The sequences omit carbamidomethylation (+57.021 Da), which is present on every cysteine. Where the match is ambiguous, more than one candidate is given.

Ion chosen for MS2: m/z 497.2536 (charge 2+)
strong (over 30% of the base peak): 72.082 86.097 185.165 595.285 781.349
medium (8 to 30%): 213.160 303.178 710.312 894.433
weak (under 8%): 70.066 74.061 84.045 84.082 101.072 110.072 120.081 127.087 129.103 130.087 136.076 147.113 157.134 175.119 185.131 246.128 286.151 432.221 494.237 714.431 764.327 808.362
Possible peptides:
1. VIADYEQR [0.99]
PTMs: none
Molecular formula: C43H68N12O15
Theoretical neutral mass: 992.4927 Da
Precursor mass error: -0.1 ppm
Share of listed intensity explained: 92%
Bonds covered: 7 of 7
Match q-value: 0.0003
From protein: Glycine--tRNA ligase beta subunit (glyS, A0AB37VI91)
Location: 215-222
Taxon: Enterobacter cloacae
Assigned peaks: {"imm V": 72.082, "imm E-H2O": 84.045, "imm L/I": 86.097, "imm Q": 101.072, "imm Y": 136.076, "internal-IA-CO": 157.134, "y1": 175.119, "internal-IA": 185.131, "a2": 185.165, "b2": 213.160, "y2-NH3": 286.151, "y2": 303.178, "y3": 432.221, "y4": 595.285, "y5": 710.312, "y6-NH3": 764.327, "y6": 781.349, "y7": 894.433}

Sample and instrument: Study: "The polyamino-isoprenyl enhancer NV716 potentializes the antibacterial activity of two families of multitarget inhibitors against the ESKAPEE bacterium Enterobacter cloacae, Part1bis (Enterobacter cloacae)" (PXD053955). Source species: Enterobacter cloacae. Experimental condition: strain: ATCC 23355; material: cell lysate; extract: streptavidin enrichment of click-labelled proteins. Peptides were generated by digestion with trypsin. Instrument for these spectra: Q Exactive Plus. Note that fragments of known charge are reported as if singly charged.